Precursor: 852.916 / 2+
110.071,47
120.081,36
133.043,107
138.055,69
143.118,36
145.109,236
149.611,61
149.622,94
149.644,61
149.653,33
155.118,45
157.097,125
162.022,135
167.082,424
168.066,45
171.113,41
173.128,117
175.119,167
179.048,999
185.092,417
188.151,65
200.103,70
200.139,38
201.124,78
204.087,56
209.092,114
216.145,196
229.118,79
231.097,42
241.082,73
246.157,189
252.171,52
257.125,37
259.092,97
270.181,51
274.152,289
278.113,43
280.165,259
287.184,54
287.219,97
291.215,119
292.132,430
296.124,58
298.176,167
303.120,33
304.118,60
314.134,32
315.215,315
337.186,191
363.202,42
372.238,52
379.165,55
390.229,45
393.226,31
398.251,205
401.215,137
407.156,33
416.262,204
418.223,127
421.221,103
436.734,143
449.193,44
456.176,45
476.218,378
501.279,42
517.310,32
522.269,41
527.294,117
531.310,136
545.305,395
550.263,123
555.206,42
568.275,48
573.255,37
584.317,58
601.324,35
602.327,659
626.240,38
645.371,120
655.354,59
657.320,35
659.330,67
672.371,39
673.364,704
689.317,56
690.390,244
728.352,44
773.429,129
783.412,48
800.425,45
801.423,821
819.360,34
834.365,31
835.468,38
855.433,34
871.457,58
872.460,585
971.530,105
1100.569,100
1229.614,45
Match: [iTRAQ4plex]-AVTEGAQAVEEPSIC[Carbamidomethyl]
Probability correct: 99%
Lower-ranked matches: nothing close
Modifications: an iTRAQ 4-plex tag on the N-terminus and carbamidomethylation on C15 | Elemental formula: C68[13C]3H117N18[15N]O27S | Monoisotopic mass: 1703.8158 Da | Share of listed intensity explained: 70% | Cleavages seen: 14 of 14 | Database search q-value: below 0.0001 | Observed mass: 1703.817 Da | Order taken from the database: none
Identified fragments:
133.04 imm(C(cam))
143.12 internal-AV-CO
145.11 cleaved tag
157.10 internal-PS-CO
167.08 internal-PS-H2O
171.11 internal-AV
173.13 internal-VT-CO
179.05 y1
185.09 internal-PS
188.15 a1
200.10 internal-AQ
201.12 internal-VT
216.15 b1
229.12 internal-VE
231.10 internal-TE
241.08 internal-EE-H2O
257.13 internal-GAQ
259.09 internal-EE
280.17 internal-PSI-H2O
287.22 a2
292.13 y2
296.12 internal-EPS-H2O
298.18 internal-PSI
314.13 internal-EPS
315.22 b2
379.17 y3
398.25 b3-H2O
416.26 b3
476.22 y4
517.31 a4
527.29 b4-H2O
545.31 b4
584.32 b5-H2O
602.33 b5
645.37 a6
655.35 b6-H2O
673.36 b6
773.43 a7
783.41 b7-H2O
801.42 b7
855.43 b8-NH3
872.46 b8
971.53 b9
1100.57 b10
1229.61 b11

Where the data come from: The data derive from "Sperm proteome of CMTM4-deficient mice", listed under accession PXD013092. The sample analysed here came from Mus musculus. Conditions of this sample: material: sperm; itraq mix: Cmtm4 knockout and wild type. Proteins were subjected to digestion with trypsin. Acquisition instrument: Q Exactive.